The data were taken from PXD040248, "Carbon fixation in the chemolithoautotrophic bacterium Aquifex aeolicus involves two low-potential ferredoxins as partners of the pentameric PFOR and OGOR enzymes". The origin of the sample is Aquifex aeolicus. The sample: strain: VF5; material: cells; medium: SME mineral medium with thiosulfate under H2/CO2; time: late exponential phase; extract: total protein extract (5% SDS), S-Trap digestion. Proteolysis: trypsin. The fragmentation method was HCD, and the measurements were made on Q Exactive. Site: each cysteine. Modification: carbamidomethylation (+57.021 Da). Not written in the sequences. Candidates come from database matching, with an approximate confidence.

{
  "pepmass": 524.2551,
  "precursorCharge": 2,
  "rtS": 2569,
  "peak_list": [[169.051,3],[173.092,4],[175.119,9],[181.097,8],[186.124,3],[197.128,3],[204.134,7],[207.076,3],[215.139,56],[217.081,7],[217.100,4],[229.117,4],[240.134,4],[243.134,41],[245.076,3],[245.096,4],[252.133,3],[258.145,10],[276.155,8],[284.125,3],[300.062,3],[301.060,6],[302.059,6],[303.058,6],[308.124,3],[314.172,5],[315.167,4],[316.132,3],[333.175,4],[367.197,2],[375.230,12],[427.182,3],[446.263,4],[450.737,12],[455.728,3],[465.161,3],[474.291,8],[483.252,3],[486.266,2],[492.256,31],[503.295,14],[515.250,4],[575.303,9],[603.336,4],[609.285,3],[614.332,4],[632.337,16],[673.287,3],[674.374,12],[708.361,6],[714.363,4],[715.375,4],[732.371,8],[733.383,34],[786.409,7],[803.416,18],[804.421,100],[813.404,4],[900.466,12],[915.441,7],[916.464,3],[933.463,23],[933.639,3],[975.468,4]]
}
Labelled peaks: y2 (276.16); y3 (375.23); y4 (474.29); y5 (603.34); y6 (732.37); y7 (803.42); y8 (900.47); y8(2+) (450.74); b2 (245.10); b3 (316.13); b6 (673.29); y2-H2O (258.15); y6-H2O (714.36); b2-CH4SO (181.10); b3-CH4SO (252.13); b6-CH4SO (609.29); b7-CH4SO (708.36); a2 (217.10); parent-CH4SO(2+) (492.26); parent-H2O(2+) (515.25)
Proposed peptide: M[+15.9949]PAEEVVEK 99%
Modifications: oxidation on M1 | Elemental formula: C44H74N10O17S | Theoretical neutral mass: 1046.4954 Da | Precursor error: +0.2 ppm | Matched intensity: 27% | Backbone bonds with an ion: 7 of 8 | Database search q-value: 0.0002 | Organism: Aquifex aeolicus | Peptide ends: one end was not made by the enzyme